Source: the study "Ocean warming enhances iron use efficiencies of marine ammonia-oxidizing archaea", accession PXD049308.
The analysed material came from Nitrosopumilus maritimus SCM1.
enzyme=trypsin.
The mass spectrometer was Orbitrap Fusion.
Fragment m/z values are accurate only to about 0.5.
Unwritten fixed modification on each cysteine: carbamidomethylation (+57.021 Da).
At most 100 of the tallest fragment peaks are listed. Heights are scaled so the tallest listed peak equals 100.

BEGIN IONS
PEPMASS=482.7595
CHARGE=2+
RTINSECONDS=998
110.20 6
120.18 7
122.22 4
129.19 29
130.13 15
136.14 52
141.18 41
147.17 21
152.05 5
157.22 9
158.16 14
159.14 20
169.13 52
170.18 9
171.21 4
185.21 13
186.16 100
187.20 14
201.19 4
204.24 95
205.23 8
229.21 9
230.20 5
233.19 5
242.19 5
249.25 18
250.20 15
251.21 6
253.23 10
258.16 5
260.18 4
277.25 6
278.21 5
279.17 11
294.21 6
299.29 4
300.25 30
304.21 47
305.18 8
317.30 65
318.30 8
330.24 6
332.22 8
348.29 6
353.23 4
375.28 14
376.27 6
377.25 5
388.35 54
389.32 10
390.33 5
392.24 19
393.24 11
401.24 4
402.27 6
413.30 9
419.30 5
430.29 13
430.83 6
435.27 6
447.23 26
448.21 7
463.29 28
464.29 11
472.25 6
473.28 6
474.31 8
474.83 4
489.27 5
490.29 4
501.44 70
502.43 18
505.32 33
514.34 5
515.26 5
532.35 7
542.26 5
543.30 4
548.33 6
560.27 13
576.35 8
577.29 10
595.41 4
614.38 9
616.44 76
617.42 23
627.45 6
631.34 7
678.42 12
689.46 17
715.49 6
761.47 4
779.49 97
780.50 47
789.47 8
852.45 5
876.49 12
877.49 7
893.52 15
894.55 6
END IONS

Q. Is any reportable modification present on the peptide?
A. No, none.

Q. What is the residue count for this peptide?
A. The peptide has 9 residues.

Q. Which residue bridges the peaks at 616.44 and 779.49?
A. Gap of 163.05 observed, consistent with residue mass 163.06 for tyrosine (Y).

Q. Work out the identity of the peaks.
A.
ion	m/z
y1 +K	147.17
y2 +G	204.24
y3 +I	317.30
y4 +A	388.35
y5 +L	501.44
y6 +D	616.44
y7 +Y	779.49
y8 +N	893.52
b2 +AN	186.16
b5 +YDL	577.29
y1-H2O	129.19
y3-H2O	299.29
y8-NH3	876.49
b2-NH3	169.13
b3-NH3	332.22
b5-NH3	560.27
b6-NH3	631.34
a2	158.16
b4-NH3 or y8^2+	447.23
imm Y	136.14
y4 isotope	389.32
y5 isotope	502.43
y6 isotope	617.42
y7 isotope	780.50
y8-NH3 isotope	877.49
y8 isotope	894.55

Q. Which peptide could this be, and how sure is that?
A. ANYDLAIGK (secure)